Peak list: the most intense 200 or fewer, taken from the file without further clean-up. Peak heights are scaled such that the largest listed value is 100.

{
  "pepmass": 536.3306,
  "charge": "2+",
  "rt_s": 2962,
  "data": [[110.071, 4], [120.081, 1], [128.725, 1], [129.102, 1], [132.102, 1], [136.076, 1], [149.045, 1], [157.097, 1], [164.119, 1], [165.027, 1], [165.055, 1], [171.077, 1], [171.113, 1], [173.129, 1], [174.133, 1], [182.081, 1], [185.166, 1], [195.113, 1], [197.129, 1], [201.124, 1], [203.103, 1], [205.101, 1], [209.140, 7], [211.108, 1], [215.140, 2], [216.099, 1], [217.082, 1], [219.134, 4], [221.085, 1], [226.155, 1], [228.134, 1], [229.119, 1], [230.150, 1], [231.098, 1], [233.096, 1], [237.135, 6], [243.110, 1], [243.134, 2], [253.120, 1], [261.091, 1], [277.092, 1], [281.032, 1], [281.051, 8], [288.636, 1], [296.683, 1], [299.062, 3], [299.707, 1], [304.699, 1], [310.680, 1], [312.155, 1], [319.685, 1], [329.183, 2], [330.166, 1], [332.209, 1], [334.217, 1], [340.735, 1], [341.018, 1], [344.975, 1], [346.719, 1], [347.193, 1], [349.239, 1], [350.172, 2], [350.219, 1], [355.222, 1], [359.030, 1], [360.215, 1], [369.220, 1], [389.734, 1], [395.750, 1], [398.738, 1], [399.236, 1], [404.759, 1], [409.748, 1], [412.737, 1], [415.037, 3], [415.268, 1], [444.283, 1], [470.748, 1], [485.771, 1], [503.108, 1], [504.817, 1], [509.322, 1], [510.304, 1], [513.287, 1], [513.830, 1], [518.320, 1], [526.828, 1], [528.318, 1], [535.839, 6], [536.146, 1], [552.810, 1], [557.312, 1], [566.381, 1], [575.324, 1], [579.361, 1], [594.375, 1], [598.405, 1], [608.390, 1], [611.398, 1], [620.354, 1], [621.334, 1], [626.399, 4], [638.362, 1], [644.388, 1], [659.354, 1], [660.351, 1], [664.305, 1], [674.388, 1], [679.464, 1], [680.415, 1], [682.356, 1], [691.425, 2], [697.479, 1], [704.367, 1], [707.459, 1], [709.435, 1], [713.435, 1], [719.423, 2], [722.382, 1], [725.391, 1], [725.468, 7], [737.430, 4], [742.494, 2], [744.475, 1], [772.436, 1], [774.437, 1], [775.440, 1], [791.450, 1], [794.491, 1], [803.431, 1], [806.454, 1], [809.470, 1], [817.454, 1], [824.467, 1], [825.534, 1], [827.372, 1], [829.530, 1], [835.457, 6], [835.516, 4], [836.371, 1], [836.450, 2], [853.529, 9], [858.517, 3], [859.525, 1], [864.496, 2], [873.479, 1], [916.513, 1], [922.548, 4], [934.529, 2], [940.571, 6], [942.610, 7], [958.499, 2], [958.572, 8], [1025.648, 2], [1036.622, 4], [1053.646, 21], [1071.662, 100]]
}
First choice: EIRKVVQSL, probability 0.99
Molecular formula: C47H86N14O14
Intensity explained: 17%
Cleavages seen: 7 of 8
Species: Homo sapiens
Precursor neutral mass: 1070.647 Da
Ions assigned:
853.529 b(7)
725.468 b(6)
942.610 y(8)
219.134 y(2)
835.516 b(7)-H2O
626.399 b(5)
922.548 b(8)-H2O
329.183 y(3)-H2O
243.134 b(2)
215.140 a(2)
707.459 b(6)-H2O
132.102 y(1)
399.236 b(3)
608.390 b(5)-H2O
347.193 y(3)
201.124 y(2)-H2O
598.405 a(5)
825.534 a(7)
304.699 b(5)-H2O^2
415.268 y(7)^2
829.530 y(7)
330.166 y(3)-NH3
510.304 b(4)-NH3
509.322 b(4)-H2O

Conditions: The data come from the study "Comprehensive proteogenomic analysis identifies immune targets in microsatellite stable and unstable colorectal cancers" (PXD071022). The analysed material came from Homo sapiens. Sample conditions: material: primary tumor tissue (colon); clinical group: colorectal signet ring cell carcinoma; extract: HLA class I peptides (W6/32 immunoprecipitation). Enzyme field: none; sample not digested. The data come from Orbitrap Ascend.